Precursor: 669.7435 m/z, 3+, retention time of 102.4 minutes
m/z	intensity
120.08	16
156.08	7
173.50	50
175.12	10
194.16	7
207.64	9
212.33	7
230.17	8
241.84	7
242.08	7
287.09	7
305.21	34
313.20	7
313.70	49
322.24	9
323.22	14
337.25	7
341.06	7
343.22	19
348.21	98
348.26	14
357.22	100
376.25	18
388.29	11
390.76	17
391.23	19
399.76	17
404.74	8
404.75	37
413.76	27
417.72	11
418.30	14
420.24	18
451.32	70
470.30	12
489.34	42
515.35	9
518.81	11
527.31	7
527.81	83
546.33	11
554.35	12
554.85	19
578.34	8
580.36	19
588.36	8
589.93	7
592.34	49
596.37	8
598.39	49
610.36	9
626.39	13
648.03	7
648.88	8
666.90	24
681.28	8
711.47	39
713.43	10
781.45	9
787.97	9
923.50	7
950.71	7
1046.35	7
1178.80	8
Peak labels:
imm F 120.08
cleaved tag 305.21
b3^2 313.70
b4-H2O^2 348.21
a1 348.26
b4^2 357.22
b1 376.25
b5-H2O^2 404.75
b5^2 413.76
y1 451.32
b6^2 470.30
b2 489.34
b7-H2O^2 518.81
b7^2 527.81
b8^2 592.34
y2 598.39
b3 626.39
b9^2 648.88
y3 711.47
b4 713.43
Best candidate: [TMTpro]-ALHSILDEILFK[TMTpro]
Match confidence: confident
Monoisotopic mass: 2006.2061 Da
Intensity explained: 61%
Measured neutral mass: 2006.209 Da
Order not shown by the fragments: none

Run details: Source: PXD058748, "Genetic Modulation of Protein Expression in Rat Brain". Source organism: Rattus norvegicus. Recorded for this sample: material: whole brain. Peptides were generated by digestion with trypsin. Spectra were acquired by HCD fragmentation; the instrument was Orbitrap Fusion.